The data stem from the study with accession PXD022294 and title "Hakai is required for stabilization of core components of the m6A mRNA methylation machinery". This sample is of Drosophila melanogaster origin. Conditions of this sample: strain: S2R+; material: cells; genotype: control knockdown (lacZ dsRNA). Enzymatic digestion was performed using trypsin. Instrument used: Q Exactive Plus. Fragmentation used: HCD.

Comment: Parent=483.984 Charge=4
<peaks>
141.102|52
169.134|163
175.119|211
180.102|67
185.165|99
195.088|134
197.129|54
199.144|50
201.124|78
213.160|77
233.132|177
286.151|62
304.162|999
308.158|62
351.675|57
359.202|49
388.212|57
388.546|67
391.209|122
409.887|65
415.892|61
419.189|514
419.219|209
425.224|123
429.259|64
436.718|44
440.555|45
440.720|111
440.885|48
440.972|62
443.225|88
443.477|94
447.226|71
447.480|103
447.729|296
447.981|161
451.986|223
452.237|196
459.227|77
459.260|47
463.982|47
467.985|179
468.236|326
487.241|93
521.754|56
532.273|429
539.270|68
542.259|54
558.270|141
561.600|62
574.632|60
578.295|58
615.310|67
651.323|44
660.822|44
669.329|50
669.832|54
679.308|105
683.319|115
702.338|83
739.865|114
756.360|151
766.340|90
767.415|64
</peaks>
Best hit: M[Oxidation]IGHLNEKDLSM[Oxidation]LDER
How sure: very strong
Explained intensity: 51% | Backbone bonds with an ion: 10 of 15 | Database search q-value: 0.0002 | Precursor neutral mass: 1931.907 Da | Order not shown by the fragments: G3-H4, N6-L10
Marked peaks: 175.119 is y1, 304.162 is y2, 419.189 is y3, 532.273 is y4, 679.308 is y5, 766.340 is y6, 683.319 is y11++, 739.865 is y12++, 558.270 is y14+++, 447.226 is y15++++, 286.151 is y2-H2O, 615.310 is y5-CH4SO, 702.338 is y6-CH4SO, 651.323 is y11-CH4SO++, 197.129 is b2-CH4SO, 391.209 is b4-CH4SO, 233.132 is a2, 467.985 is prec-CH4SO++++, 447.480 is y15++++ M+1, 468.236 is prec-CH4SO++++ M+1